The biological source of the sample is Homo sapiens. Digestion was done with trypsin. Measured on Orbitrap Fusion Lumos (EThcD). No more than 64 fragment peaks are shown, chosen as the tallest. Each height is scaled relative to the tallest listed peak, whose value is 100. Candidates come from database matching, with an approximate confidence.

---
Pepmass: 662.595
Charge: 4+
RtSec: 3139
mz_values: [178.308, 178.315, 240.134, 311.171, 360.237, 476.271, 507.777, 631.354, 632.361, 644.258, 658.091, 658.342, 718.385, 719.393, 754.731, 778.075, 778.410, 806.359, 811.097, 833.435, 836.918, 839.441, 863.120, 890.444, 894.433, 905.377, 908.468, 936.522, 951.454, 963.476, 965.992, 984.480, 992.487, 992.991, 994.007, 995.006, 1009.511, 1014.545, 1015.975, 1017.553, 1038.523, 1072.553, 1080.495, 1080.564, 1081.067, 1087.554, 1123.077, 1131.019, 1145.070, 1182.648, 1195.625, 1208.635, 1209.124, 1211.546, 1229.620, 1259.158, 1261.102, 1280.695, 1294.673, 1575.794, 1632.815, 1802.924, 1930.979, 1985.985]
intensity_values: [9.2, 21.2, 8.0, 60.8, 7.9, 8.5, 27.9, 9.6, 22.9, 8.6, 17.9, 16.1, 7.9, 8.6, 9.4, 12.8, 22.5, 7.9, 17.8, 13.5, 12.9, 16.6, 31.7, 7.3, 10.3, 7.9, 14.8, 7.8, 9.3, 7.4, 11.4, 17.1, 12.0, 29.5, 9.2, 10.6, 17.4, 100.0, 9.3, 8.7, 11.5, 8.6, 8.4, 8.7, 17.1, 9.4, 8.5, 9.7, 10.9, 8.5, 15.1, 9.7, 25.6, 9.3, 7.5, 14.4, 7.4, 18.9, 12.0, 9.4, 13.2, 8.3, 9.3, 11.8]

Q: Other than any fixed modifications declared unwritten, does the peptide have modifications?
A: Modifications to report: none.

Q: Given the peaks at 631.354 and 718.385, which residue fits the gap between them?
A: Delta = 87.031; match: serine (S) (residue mass 87.032).

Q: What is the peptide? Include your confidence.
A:
* DTVATQLSEAVDATRGAVQSGVDKTK [0.99]

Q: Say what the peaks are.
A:
507.777 → y10-H2O 2+
1209.124 → c24 2+
632.361 → z6+H
778.410 → y23 3+ iso1
658.091 → precursor-H2O 4+
811.097 → y24 3+
1009.511 → c20 2+
1081.067 → y21 2+ iso1
839.441 → z25 3+
658.342 → precursor-NH3 4+
908.468 → z18 2+
833.435 → c8
1632.815 → c16
778.075 → y23 3+
992.487 → b20-NH3 2+
965.992 → c19 2+
1145.070 → c23 2+
631.354 → z6
1575.794 → c15
1087.554 → c22 2+
1930.979 → c19
1017.553 → z10+H
1080.564 → y21 2+
1072.553 → z21 2+
719.393 → z7+H
476.271 → z4+H
1123.077 → z22 2+
1802.924 → c18
240.134 → z7 3+
360.237 → z3
718.385 → z7

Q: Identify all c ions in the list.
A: c8, c15, c16, c18, c19, c20, c22, c23 and c24.